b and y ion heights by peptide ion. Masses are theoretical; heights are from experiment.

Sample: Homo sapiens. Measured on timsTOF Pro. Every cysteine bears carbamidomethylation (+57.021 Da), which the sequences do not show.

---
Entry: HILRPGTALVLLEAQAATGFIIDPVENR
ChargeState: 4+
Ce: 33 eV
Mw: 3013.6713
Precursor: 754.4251
mz: [418.204,480.293,529.827,586.369,614.326,642.911,666.351,701.870,707.432,729.353,742.951,806.980,842.437,842.499,878.017,955.521,957.052,959.578,1030.586,1102.589,1159.611,1171.731,1331.695,1402.733]
intensity: [36.2,65.6,37.6,55.5,82.6,96.3,53.2,34.4,51.9,77.1,50.4,34.9,38.5,100.0,50.9,38.5,16.1,50.4,37.2,19.7,32.1,12.4,21.6,32.6]
annotation: ["y3","b9^2","b10^2","b11^2","y5","b12^2","y12^2","y13^2","b13^2","y6","b14^2","b15^2","y7","b16^2","b17^2","y8","b19^2","b9","b20^2","y9","y10","b11","y12","y13"]

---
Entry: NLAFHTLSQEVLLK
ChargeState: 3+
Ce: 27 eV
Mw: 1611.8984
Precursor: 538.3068
mz: [465.287,472.349,584.340,693.393,816.483,884.462,1030.614]
intensity: [83.5,45.2,100.0,60.9,51.4,12.3,41.8]
annotation: ["y8^2","y4","y10^2","y12^2","y7","b8","y9"]

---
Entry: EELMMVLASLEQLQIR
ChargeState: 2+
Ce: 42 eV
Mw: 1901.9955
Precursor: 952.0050
mz: [372.177,503.217,529.346,634.258,657.404,733.326,786.447,846.410,899.531,917.447,986.563,1057.600,1117.563,1170.684,1269.753,1400.793,1644.918]
intensity: [50.9,46.1,100.0,49.1,18.8,38.8,46.7,23.6,85.4,43.6,38.2,62.4,12.7,21.8,67.9,24.2,35.2]
annotation: ["b3","b4","y4","b5","y5","b6","y6","b7","y7","b8","y8","y9","b10","y10","y11","y12","y14"]

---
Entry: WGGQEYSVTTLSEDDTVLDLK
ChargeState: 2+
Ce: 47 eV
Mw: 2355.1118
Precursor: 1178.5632
mz: [260.197,375.224,429.188,488.308,558.231,587.376,688.424,721.294,803.451,808.326,907.394,918.478,1109.490,1134.552,1222.574,1247.637,1449.732,1635.832]
intensity: [74.2,47.7,69.7,39.4,81.1,78.0,37.1,42.4,100.0,40.2,81.8,63.6,41.7,34.8,70.5,25.0,30.3,37.9]
annotation: ["y2","y3","b4","y4","b5","y5","y6","b6","y7","b7","b8","y8","b10","y10","b11","y11","y13","y15"]

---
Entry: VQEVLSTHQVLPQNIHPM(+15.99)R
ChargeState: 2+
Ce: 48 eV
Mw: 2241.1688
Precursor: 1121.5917
mz: [1008.504,1121.588,1121.595,1220.657,1573.833]
intensity: [48.3,100.0,68.0,54.6,47.1]
annotation: ["y8","y9","b10","y10","b14"]

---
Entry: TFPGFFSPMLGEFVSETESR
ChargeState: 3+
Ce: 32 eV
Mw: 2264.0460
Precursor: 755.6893
mz: [249.123,391.194,492.241,550.266,621.284,708.316,741.351,807.384,954.453,1008.972,1012.460,1083.495,1140.517,1311.608]
intensity: [37.1,42.2,48.2,21.9,44.2,100.0,33.1,18.3,42.6,42.2,23.1,42.2,21.9,14.7]
annotation: ["b2","y3","y4","b5","y5","y6","y13^2","y7","y8","y18^2","b9","y9","y10","b12"]

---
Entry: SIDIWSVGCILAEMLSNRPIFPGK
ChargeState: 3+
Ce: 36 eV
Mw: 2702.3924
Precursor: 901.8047
mz: [316.150,429.234,615.314,630.350,702.346,801.414,858.436,952.000,1001.534,1045.050,1138.090,1194.632]
intensity: [57.8,59.0,16.9,16.3,36.7,41.6,31.3,100.0,20.5,55.4,69.3,71.7]
annotation: ["b3","b4","b5","y11^2","b6","b7","b8","y17^2","y18^2","y19^2","y20^2","y21^2"]

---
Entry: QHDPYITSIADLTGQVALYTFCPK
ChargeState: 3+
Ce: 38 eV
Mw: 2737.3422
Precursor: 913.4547
mz: [404.196,471.719,551.265,621.293,641.268,652.312,677.836,728.359,754.352,815.376,820.899,870.434,905.952,928.460,942.432,999.497,1098.565,1126.553,1226.624,1241.580,1248.099,1283.645,1354.664,1384.693,1455.711]
intensity: [67.1,100.0,50.6,31.1,50.0,50.6,21.9,57.3,51.2,50.6,73.2,60.4,59.1,11.6,42.7,73.8,67.7,46.9,56.1,18.3,45.7,17.7,40.2,58.5,45.1]
annotation: ["y3","b8^2","y4","b11^2","b5","y5","b12^2","b13^2","b6","y6","b15^2","b16^2","b17^2","y7","b8","y8","y9","b10","y10","b11","b22^2","y11","b12","y12","b13"]

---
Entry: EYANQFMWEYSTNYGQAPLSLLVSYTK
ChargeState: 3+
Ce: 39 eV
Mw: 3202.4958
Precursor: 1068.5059
mz: [478.193,498.256,597.324,606.252,660.382,753.320,770.424,823.492,827.446,877.970,884.361,1067.539,1070.440,1120.661,1160.578,1191.698]
intensity: [80.4,52.9,73.2,39.8,39.1,36.2,80.4,89.1,100.0,6.5,8.7,74.7,13.8,55.8,51.5,44.2]
annotation: ["b4","y4","y5","b5","y12^2","b6","y14^2","y7","y15^2","y16^2","b7","y19^2","b8","y10","y20^2","y11"]

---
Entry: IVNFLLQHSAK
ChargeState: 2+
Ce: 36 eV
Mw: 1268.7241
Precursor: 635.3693
mz: [305.182,327.203,442.241,570.299,683.383,700.439,796.468,943.536,1052.589,1057.579,1156.647]
intensity: [81.1,48.2,100.0,86.0,62.3,17.5,77.6,73.4,58.1,79.0,40.6]
annotation: ["y3","b3","y4","y5","y6","b6","y7","y8","b9","y9","y10"]

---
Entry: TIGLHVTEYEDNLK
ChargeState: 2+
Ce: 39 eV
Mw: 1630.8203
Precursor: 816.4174
mz: [260.197,272.160,374.240,385.245,489.267,522.303,621.372,722.420,781.373,851.462,910.415,1011.463,1014.525,1110.531,1143.568,1247.590,1258.595,1372.638]
intensity: [51.1,52.8,46.0,54.5,17.6,50.6,93.2,24.4,58.5,31.8,51.7,100.0,5.1,51.1,25.6,38.1,13.1,26.1]
annotation: ["y2","b3","y3","b4","y4","b5","b6","b7","y6","b8","y7","y8","b9","y9","b10","y10","b11","b12"]

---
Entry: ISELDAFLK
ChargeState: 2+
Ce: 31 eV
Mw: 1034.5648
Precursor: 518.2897
mz: [260.197,330.166,407.265,478.302,558.277,593.329,629.314,706.413,776.383,835.456,922.488]
intensity: [10.0,12.6,23.0,30.9,16.5,35.6,8.7,36.8,6.4,85.7,100.0]
annotation: ["y2","b3","y3","y4","b5","y5","b6","y6","b7","y7","y8"]